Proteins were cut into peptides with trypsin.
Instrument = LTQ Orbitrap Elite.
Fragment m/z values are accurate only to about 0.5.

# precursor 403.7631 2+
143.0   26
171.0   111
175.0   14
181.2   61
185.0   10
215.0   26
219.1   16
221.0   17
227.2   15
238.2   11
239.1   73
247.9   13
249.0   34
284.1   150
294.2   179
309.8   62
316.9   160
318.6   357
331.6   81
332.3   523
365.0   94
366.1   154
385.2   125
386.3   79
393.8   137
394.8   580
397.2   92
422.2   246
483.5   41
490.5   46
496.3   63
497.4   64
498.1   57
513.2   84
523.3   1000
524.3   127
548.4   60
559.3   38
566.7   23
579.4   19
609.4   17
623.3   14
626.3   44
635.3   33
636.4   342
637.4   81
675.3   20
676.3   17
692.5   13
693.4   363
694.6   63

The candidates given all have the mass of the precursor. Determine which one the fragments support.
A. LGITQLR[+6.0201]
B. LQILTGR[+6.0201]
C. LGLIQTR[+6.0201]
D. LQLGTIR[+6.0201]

Choose A, LGITQLR[+6.0201].

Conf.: 99%
Identified fragments: 523.3 (y4) | 394.8 (p-H2O++) | 693.4 (y6) | 318.6 (y5++) | 636.4 (y5) | 422.2 (y3) | 294.2 (y2) | 284.1 (b3) | 524.3 (y4 iso1) | 385.2 (b4) | 171.0 (b2) | 513.2 (b5) | 637.4 (y5 iso1) | 694.6 (y6 iso1) | 496.3 (b5-NH3) | 181.2 (y1) | 626.3 (b6) | 143.0 (a2)